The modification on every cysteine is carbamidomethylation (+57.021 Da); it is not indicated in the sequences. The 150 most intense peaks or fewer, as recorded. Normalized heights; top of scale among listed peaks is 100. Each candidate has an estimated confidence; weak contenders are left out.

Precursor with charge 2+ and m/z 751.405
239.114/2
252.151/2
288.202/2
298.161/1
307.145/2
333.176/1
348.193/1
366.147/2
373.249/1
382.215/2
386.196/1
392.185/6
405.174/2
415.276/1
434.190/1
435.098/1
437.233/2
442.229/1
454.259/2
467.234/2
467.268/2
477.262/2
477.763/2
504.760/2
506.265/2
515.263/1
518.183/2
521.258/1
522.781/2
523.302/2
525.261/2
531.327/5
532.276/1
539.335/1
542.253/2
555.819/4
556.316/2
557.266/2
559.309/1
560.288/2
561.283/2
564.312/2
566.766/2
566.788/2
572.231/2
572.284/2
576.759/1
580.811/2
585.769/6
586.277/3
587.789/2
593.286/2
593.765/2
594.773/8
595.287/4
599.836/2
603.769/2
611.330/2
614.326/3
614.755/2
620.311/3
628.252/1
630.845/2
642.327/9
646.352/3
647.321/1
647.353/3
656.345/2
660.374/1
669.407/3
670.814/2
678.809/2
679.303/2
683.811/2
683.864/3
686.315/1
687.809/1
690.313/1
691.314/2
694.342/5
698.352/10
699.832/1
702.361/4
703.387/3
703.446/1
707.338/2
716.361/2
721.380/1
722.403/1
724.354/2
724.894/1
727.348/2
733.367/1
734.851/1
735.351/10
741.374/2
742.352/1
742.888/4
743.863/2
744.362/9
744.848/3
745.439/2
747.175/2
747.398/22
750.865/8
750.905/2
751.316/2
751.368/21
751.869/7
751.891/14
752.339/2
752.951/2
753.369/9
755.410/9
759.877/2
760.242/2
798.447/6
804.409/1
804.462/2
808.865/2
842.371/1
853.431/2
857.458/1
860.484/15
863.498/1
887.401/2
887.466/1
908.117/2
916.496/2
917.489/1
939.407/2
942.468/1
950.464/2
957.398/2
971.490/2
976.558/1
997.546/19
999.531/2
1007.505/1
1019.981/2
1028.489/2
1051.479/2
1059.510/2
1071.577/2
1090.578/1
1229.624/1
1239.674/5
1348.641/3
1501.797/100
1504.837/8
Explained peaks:
y5+	531.33
y6+	646.35
y7+	747.40
y8+	860.48
y9+	997.55
y10++	555.82
y11+	1239.67
b3+	392.19
b5+	642.33
b6+	755.41
b8+	971.49
y11-H2O++	611.33
precursor-NH3++	742.89
precursor+	1501.80
y10++ iso1	556.32
Candidates, best first:
1. VYEIHITDASVVR 0.99
Mods: none | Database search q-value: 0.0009 | Organism: Mus musculus

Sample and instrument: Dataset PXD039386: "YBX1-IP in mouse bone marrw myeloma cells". The sample analysed here came from Mus musculus. Sample conditions: material: bone marrow myeloma cells; treatment: immunoprecipitation with anti-YBX1 antibody; extract: YBX1 immunoprecipitate, in-gel trypsin digest. The peptides come from proteins digested with trypsin. Instrument = Q Exactive HF; fragmentation = CID.